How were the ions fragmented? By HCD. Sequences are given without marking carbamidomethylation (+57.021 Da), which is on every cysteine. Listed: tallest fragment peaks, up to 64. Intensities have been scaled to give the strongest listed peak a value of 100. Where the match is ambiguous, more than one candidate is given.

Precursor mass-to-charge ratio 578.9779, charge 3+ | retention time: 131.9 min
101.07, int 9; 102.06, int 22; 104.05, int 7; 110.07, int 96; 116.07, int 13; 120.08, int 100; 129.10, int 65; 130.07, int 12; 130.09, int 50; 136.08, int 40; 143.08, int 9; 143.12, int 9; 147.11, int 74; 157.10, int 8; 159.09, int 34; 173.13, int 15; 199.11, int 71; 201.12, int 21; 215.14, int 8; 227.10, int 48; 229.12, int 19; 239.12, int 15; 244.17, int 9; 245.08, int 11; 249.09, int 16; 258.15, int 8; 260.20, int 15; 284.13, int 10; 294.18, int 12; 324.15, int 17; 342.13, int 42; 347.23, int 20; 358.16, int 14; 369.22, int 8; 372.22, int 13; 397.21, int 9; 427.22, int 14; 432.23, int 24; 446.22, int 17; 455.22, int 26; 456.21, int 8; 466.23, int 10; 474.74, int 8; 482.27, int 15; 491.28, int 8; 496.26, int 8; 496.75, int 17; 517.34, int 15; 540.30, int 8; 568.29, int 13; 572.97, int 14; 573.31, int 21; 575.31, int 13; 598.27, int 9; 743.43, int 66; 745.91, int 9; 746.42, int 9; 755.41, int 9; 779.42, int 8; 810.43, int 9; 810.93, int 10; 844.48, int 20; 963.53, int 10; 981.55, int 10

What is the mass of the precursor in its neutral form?
The calculation (m/z − 1.00728) × 3 returns 1733.912 Da.

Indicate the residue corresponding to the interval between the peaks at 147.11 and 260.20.
Difference 113.09, in line with leucine or isoleucine (L/I) (residue mass 113.08).

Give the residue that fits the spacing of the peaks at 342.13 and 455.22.
The difference is 113.09, which corresponds to leucine or isoleucine (L/I), residue mass 113.08.

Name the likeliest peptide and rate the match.
PEDLIWHTPEGISIK, 99%

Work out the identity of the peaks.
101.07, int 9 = n/a; 102.06, int 22 = imm E; 104.05, int 7 = n/a; 110.07, int 96 = imm H; 116.07, int 13 = n/a; 120.08, int 100 = n/a; 129.10, int 65 = y1-H2O; 130.07, int 12 = n/a; 130.09, int 50 = y1-NH3; 136.08, int 40 = n/a; 143.08, int 9 = n/a; 143.12, int 9 = n/a; 147.11, int 74 = y1; 157.10, int 8 = n/a; 159.09, int 34 = imm W; 173.13, int 15 = internal-IS-CO; 199.11, int 71 = a2; 201.12, int 21 = internal-IS; 215.14, int 8 = n/a; 227.10, int 48 = b2; 229.12, int 19 = internal-DL; 239.12, int 15 = internal-HT; 244.17, int 9 = n/a; 245.08, int 11 = internal-ED; 249.09, int 16 = n/a; 258.15, int 8 = internal-GIS; 260.20, int 15 = y2; 284.13, int 10 = internal-PEG; 294.18, int 12 = n/a; 324.15, int 17 = internal-WH; 342.13, int 42 = b3; 347.23, int 20 = y3; 358.16, int 14 = internal-EDL; 369.22, int 8 = n/a; 372.22, int 13 = y7 2+; 397.21, int 9 = internal-PEGI; 427.22, int 14 = a4; 432.23, int 24 = n/a; 446.22, int 17 = b7 2+; 455.22, int 26 = b4; 456.21, int 8 = n/a; 466.23, int 10 = n/a; 474.74, int 8 = n/a; 482.27, int 15 = y9-H2O 2+; 491.28, int 8 = y9 2+; 496.26, int 8 = n/a; 496.75, int 17 = b8 2+; 517.34, int 15 = y5; 540.30, int 8 = n/a; 568.29, int 13 = n/a; 572.97, int 14 = precursor-H2O 3+; 573.31, int 21 = precursor-NH3 3+; 575.31, int 13 = y10-H2O 2+; 598.27, int 9 = n/a; 743.43, int 66 = y7; 745.91, int 9 = y13-H2O 2+; 746.42, int 9 = n/a; 755.41, int 9 = n/a; 779.42, int 8 = n/a; 810.43, int 9 = y14-H2O 2+; 810.93, int 10 = y14-NH3 2+; 844.48, int 20 = y8; 963.53, int 10 = y9-H2O; 981.55, int 10 = y9

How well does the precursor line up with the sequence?
Calculation gives m/z 578.9736, hence an error of +7.5 ppm.

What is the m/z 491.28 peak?
m/z 491.28: y9 2+, the last 9 residues (HTPEGISIK), charge 2+.